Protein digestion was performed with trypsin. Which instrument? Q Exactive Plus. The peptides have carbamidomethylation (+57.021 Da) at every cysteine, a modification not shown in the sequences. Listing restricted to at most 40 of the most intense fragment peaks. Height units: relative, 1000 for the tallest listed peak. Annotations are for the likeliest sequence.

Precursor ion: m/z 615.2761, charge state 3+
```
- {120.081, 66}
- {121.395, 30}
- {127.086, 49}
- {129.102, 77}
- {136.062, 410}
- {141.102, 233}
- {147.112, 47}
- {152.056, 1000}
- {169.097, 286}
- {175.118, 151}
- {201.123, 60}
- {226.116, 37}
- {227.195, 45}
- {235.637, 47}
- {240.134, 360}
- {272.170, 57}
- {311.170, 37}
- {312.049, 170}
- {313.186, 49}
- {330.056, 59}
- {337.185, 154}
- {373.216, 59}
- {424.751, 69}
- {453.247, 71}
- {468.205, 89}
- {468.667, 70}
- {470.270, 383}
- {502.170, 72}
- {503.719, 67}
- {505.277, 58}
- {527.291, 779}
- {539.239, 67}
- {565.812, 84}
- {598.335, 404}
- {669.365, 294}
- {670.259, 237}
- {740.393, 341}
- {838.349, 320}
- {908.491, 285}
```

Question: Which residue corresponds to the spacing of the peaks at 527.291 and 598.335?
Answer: The difference is 71.044, which corresponds to alanine (A), residue mass 71.037.

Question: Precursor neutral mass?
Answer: First m/z − 1.00728, then × 3: 1842.806 Da.

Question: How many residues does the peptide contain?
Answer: It has 19 residues.

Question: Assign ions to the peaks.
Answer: int(PA-28) = 141.102 | int(PA) = 169.097 | y1 = 175.118 | int(AGP) = 226.116 | y4^2 = 235.637 | int(APA) = 240.134 | int(APAA) = 311.170 | int(PAPA) = 337.185 | y3 = 373.216 | y4-17 = 453.247 | y4 = 470.270 | b5-98 = 502.170 | int(PAPAPA) = 505.277 | y5 = 527.291 | y6 = 598.335 | y7 = 669.365 | b7-98 = 670.259 | b9-98 = 838.349 | y10 = 908.491

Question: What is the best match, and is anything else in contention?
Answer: S(ph)PS(ph)PAPAPAPAAAAGPPTR (confident)

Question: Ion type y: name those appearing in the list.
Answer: y1, y3, y4, y5, y6, y7 and y10.

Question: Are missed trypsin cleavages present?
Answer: Zero missed sites.

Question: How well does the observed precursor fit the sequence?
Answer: Calculated m/z: 615.2762; error: -0.1 ppm.

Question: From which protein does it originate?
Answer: Splicing factor, arginine/serine-rich 19 (SCAF1, Q9H7N4), residues 498 to 516.